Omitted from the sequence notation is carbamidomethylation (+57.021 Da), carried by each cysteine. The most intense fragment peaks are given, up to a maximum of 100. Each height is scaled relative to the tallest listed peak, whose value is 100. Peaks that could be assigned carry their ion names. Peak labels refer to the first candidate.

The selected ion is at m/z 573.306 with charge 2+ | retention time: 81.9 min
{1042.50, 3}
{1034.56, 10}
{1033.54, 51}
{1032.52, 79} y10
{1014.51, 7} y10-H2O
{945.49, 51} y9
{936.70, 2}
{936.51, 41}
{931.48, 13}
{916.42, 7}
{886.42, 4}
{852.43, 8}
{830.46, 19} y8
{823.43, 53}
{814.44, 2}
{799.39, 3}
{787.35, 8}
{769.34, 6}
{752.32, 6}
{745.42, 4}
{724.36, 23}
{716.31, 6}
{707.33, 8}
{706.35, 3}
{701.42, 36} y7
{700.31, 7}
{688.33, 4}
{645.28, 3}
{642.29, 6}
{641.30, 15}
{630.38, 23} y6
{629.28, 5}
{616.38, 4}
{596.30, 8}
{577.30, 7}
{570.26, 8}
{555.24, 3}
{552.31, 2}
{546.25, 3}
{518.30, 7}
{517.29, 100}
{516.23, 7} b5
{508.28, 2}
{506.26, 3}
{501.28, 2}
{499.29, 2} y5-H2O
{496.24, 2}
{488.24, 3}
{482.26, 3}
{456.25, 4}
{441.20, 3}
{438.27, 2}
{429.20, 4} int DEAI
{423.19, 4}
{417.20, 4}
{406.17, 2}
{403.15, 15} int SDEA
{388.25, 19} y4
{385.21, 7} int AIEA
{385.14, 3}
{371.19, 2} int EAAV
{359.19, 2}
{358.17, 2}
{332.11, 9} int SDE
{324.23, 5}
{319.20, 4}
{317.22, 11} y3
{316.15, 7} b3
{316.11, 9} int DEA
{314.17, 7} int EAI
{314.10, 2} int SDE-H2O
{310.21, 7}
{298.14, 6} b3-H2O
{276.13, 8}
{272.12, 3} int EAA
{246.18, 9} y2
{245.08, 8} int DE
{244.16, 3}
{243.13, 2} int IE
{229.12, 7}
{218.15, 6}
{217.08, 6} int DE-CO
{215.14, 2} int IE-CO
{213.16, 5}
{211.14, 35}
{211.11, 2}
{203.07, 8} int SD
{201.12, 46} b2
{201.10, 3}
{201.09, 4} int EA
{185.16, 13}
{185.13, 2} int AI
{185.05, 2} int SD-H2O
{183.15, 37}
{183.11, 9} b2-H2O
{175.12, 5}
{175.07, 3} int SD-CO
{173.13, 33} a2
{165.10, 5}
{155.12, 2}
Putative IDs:
#1 ISDEAIEAAVK (0.99)
PTMs: none | Elemental formula: C49H84N12O19 | Calculated monoisotopic mass: 1144.5976 Da | Share of listed intensity explained: 42% | Cleavages seen: 8 of 10 | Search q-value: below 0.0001 | Protein's organism: Aquifex aeolicus | Neutral mass: 1144.597 Da | Residues whose order the peaks leave open: I6-E7, V10-K11
Likely interfering peptide: EVFQAFM(ox)EK/2 at m/z 572.77, with b2 (229.12) | y3 (423.19) | y4 (570.26) | y5 (641.30) | y7 (916.42)

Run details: The sample was prepared from Aquifex aeolicus. Shotgun proteomic profiling of the chemolithoautotrophic hyperthermophile Aquifex aeolicus grown on hydrogen, thiosulfate and CO2, to check which carbon fixation enzymes (reverse TCA cycle, putative Wood-Ljungdahl-like pathway) are produced. These two runs are duplicate total-protein extracts prepared with the S-Trap method; there is no experimental contrast. The sample: strain: VF5; material: cells; medium: SME mineral medium with thiosulfate under H2/CO2; time: late exponential phase; extract: total protein extract (5% SDS), S-Trap digestion. Peptides were generated by digestion with trypsin. These are HCD spectra acquired on Q Exactive.